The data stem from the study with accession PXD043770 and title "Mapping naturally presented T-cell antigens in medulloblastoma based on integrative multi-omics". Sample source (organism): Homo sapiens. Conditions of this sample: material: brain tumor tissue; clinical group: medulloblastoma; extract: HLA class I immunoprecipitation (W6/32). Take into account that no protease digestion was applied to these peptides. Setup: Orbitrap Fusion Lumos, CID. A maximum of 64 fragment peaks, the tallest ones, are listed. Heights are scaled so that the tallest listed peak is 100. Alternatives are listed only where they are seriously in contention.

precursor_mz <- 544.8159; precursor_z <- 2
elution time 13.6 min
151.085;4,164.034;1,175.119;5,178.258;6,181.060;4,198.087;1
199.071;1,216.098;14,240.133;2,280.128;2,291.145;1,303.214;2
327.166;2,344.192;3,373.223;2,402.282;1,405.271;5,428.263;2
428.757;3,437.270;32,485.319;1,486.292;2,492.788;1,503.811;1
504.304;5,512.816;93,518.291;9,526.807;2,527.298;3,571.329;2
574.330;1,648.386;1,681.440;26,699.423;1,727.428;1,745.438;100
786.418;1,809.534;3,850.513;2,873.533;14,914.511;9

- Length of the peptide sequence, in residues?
  It has 9 residues.

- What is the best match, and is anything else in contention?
  SQKPVM(ox)VKR 0.99

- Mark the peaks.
  y1+: 175.12
y2+: 303.21
y3+: 402.28
y5+: 648.39
y6+: 745.44
y6++: 373.22
y7+: 873.53
y7++: 437.27
b2+: 216.10
b3+: 344.19
b7+: 786.42
b8+: 914.51
y4-CH4SO+: 485.32
y6-CH4SO+: 681.44
y7-CH4SO+: 809.53
y7-CH4SO++: 405.27
y7-NH3++: 428.76
y8-NH3++: 492.79
b2-H2O+: 198.09
b2-NH3+: 199.07
b3-NH3+: 327.17
b8-CH4SO+: 850.51
p-CH4SO++: 512.82
internal PVM(ox)VK: 571.33

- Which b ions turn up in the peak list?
  b2, b3, b7 and b8.

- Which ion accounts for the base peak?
  The peak at m/z 745.438 is the ion y6+, which here means the last 6 residues (PVMVKR), charge 1+.